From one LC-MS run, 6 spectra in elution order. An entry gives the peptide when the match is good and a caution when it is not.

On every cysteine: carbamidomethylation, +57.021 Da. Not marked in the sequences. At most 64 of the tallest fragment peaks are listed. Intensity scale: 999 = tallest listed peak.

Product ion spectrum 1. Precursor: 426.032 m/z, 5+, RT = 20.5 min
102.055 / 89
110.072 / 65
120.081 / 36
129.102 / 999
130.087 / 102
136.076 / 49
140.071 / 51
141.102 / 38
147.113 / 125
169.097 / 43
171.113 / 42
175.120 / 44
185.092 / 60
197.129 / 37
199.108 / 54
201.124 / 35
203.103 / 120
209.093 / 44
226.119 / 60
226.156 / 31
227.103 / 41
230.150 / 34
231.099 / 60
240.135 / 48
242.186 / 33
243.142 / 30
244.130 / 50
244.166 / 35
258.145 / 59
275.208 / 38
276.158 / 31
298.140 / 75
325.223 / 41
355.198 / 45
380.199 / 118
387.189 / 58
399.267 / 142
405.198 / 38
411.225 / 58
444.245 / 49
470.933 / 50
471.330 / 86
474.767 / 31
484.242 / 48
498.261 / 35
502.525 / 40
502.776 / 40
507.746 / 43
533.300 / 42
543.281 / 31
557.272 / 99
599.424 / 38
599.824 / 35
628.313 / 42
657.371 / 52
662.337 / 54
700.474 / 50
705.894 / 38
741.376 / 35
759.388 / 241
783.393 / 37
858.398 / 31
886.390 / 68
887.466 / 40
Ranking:
- TEDKNKPAE(+14.02)VIKPEKEEK (prob. 75%)
- something else (prob. 25%)
Observed mass: 2125.124 Da
Annotated peaks: 129.102 y1-H2O | 759.388 y6 | 147.113 y1 | 203.103 y3^2 | 380.199 y6^2 | 130.087 y1-NH3 | 102.055 imm(E) | 231.099 b2 | 258.145 y2-H2O | 411.225 PAE(+14.02)V internal | 387.189 y3-H2O | 662.337 y5 | 657.371 y11^2 | 470.933 y12^3 | 444.245 y7^2 | 484.242 PEKE internal | 355.198 KPE internal | 405.198 y3 | 705.894 y12^2 | 741.376 y6-H2O | 276.158 y2

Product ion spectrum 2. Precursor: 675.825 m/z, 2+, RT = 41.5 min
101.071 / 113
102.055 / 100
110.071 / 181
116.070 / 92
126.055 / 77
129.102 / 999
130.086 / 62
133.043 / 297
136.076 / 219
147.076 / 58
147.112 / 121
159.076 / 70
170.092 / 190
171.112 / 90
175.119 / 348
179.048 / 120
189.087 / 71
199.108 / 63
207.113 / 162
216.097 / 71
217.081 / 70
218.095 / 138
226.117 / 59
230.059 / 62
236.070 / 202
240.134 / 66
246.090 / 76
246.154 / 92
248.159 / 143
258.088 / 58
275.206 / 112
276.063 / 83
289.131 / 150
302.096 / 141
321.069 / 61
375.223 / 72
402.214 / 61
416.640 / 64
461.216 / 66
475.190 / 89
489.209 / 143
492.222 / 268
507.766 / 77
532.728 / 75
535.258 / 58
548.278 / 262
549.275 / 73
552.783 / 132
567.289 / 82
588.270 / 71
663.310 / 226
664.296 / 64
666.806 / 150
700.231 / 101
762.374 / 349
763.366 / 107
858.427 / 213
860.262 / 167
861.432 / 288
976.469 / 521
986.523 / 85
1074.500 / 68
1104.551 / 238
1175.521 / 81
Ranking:
- NMKDVVDSSAQR picked at isotope +1 (prob. 99%)
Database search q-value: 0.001 | Observed mass: 1349.635 Da (M+1 peak) | Residues whose order the peaks leave open: N1-M2, S8-Q11
Annotated peaks: 976.469 y9 | 762.374 y7 | 175.119 y1 | 861.432 y8 | 548.278 y5 | 1104.551 y10 | 663.310 y6 | 666.806 parent-NH3^2 | 489.209 b4 | 218.095 a2 | 552.783 y10^2 | 101.071 imm(Q) | 1175.521 b11 | 246.090 b2 | 588.270 b5 | 461.216 a4

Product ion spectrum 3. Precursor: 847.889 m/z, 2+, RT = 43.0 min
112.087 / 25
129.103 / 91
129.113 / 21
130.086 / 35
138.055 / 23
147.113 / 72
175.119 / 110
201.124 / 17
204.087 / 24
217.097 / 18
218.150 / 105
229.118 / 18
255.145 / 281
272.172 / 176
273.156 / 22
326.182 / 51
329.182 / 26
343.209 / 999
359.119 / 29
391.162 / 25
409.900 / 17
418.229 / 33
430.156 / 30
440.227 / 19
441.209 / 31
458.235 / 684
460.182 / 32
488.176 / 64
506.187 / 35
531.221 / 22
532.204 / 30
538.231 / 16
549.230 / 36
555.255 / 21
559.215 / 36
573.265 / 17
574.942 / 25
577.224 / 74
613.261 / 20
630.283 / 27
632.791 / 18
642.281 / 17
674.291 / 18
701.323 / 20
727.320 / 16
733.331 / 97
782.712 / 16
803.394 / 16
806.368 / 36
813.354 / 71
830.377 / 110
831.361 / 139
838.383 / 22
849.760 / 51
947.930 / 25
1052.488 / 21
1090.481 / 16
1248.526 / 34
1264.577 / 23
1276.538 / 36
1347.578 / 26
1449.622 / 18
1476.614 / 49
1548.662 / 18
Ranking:
- LDSNPDREYGEAEAK picked at isotope +1 (prob. 90%)
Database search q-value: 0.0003 | From protein: UBC core domain-containing protein (DPMN_176480, A0A9D4IJ86) | Observed mass: 1693.763 Da (M+1 peak) | Residues whose order the peaks leave open: L1-D2, S3-N4, P5-D6, R7-Y9, G10-E11
Annotated peaks: 218.150 y2 | 733.331 y13^2 | 129.103 y1-H2O | 147.113 y1 | 1476.614 b13 | 1276.538 b11 | 130.086 y1-NH3 | 418.229 y4 | 329.182 y3-H2O | 1347.578 b12 | 112.087 imm(R-NH3) | 1264.577 y11 | 838.383 parent-H2O^2 | 1052.488 y9 | 129.113 imm(R) | 632.791 y11^2 | 674.291 b12^2 | 229.118 b2 | 201.124 a2 | 642.281 b6 | 1090.481 b9

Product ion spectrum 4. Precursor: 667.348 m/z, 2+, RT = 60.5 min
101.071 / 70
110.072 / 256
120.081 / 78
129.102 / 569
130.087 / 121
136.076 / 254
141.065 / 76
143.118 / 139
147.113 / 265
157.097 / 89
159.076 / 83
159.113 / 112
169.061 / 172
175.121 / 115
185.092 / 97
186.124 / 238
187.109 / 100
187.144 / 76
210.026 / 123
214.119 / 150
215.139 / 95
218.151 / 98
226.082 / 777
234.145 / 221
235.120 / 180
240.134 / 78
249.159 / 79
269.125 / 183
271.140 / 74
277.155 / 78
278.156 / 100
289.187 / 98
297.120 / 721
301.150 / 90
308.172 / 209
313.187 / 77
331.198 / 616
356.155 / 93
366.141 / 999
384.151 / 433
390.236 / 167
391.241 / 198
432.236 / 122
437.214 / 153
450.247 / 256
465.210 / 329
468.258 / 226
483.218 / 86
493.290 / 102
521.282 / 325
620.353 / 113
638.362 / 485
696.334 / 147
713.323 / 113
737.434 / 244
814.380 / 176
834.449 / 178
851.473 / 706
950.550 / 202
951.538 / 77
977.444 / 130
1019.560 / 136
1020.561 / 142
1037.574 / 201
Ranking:
- AN(-17.03)GASVNVGIHPSK (prob. 75%)
- something else (prob. 25%)
Observed mass: 1332.681 Da
Annotated peaks: 366.141 b5-H2O | 226.082 b3 | 297.120 b4 | 851.473 y8 | 331.198 y3 | 129.102 y1-H2O | 638.362 y6 | 384.151 b5 | 465.210 b6-H2O | 147.113 y1 | 110.072 imm(H) | 450.247 y4-H2O | 737.434 y7 | 186.124 VN-CO internal | 468.258 y4 | 234.145 y2 | 308.172 GIH internal | 950.550 y9 | 1037.574 y10 | 269.125 a4 | 235.120 HP internal | 834.449 y8-NH3 | 169.061 b2 | 214.119 VN internal | 696.334 b8 | 1020.561 y10-H2O M+1 | 1019.560 y10-H2O | 130.087 y1-NH3 | 620.353 y6-H2O | 159.113 SV-CO internal | 187.109 SV internal | 185.092 PS internal | 356.155 a5 | 301.150 SVN internal | 157.097 VG internal | 483.218 b6 | 159.076 AS internal | 313.187 y3-H2O | 141.065 a2 | 271.140 NVG internal

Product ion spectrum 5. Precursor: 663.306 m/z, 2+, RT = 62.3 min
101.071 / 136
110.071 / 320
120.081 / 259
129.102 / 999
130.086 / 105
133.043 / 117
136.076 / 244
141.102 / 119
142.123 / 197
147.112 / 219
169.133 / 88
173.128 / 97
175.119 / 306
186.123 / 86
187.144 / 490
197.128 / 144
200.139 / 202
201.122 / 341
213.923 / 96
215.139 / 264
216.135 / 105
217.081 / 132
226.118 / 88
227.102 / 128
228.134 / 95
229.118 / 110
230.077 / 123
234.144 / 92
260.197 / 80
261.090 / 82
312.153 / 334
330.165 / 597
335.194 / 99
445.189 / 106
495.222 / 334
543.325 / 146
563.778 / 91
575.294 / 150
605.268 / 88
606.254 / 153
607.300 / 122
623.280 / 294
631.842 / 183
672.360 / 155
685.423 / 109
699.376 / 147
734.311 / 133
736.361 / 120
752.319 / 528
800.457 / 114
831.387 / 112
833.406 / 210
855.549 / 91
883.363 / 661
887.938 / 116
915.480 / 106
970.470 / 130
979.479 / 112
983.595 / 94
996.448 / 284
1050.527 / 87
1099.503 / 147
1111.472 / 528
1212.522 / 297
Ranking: no peptide assigned
Observed mass: 1324.597 Da

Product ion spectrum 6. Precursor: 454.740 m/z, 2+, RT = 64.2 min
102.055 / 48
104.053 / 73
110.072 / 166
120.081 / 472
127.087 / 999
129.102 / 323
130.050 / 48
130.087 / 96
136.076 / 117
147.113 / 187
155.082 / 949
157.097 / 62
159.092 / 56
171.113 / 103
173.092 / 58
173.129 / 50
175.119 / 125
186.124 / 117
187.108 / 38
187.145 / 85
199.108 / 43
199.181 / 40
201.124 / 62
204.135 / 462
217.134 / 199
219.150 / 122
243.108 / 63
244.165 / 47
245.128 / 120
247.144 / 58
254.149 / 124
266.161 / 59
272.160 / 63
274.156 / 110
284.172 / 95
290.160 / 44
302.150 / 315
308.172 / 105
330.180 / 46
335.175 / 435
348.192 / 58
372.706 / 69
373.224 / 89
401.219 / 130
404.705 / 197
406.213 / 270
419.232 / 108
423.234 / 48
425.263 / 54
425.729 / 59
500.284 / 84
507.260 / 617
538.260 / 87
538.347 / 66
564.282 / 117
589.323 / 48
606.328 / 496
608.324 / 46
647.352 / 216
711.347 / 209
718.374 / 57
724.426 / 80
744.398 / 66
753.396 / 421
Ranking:
- GPFVTAMGK picked at isotope +1 (prob. 99%)
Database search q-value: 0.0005 | From protein: PDZ and LIM domain protein Zasp (DPMN_030916, A0A9D4RGT9) | Observed mass: 907.465 Da (M+1 peak) | Residues whose order the peaks leave open: none
Annotated peaks: 127.087 a2 | 155.082 b2 | 507.260 y5 | 606.328 y6 | 120.081 imm(F) | 204.135 y2 | 335.175 y3 | 753.396 y7 | 129.102 y1-H2O | 302.150 b3 | 406.213 y4 | 147.113 y1 | 401.219 b4 | 254.149 VTA-H2O internal | 219.150 FV-CO internal | 245.128 y5-H2O^2 | 186.124 y2-H2O | 274.156 a3 | 419.232 FVTA internal | 130.087 y1-NH3 | 373.224 a4 | 104.053 imm(M) | 272.160 VTA internal | 201.124 VT internal | 425.729 y8^2 | 173.092 TA internal | 348.192 FVT internal | 247.144 FV internal | 173.129 VT-CO internal | 330.180 FVT-H2O internal | 187.108 y2-NH3

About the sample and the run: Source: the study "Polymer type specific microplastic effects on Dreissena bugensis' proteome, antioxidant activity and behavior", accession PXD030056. Taxonomy: Dreissena rostriformis bugensis. The sample: material: digestive gland. Peptides were produced with trypsin as the protease. The instrument in this experiment was Q Exactive HF-X.